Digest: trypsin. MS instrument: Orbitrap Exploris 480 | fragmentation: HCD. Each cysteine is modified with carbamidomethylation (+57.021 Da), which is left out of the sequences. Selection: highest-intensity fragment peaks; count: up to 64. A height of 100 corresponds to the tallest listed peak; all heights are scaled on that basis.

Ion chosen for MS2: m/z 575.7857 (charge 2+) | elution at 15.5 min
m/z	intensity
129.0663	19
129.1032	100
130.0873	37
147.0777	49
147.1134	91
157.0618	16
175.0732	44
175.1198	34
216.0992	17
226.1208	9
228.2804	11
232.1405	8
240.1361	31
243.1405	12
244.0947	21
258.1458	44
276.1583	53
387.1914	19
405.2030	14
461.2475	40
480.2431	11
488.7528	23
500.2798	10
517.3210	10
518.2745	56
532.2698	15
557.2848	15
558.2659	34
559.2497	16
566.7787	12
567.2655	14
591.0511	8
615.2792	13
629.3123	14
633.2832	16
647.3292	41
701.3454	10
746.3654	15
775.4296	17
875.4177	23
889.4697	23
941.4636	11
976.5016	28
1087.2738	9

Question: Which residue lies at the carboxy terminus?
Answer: That is lysine (K).

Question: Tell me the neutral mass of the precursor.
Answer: Computed: 1149.557 Da. Method: (m/z − 1.00728) × 2.

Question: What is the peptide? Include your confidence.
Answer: SSSNKELEEK [99%]

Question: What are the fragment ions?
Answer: y1 147.1134, y2 276.1583, y3 405.2030, y4 518.2745, y5 647.3292, y6 775.4296, y7 889.4697, y8 976.5016, y8²⁺ 488.7528, y9²⁺ 532.2698, b2 175.0732, b6 633.2832, b7 746.3654, b8 875.4177, y1-H2O 129.1032, y1-NH3 130.0873, y2-H2O 258.1458, y3-H2O 387.1914, y4-H2O 500.2798, y5-H2O 629.3123, y8-NH3²⁺ 480.2431, b2-H2O 157.0618, b3-H2O 244.0947, b6-H2O 615.2792, a2 147.0777, parent-H2O²⁺ 566.7787, parent-NH3²⁺ 567.2655

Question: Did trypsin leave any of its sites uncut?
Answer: The missed-cleavage count is 1, with no cut after K5.

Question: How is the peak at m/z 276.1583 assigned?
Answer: Peak m/z 276.1583 -> y2: the last 2 residues (EK), charge 1+.

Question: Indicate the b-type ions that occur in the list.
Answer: b2, b6, b7 and b8.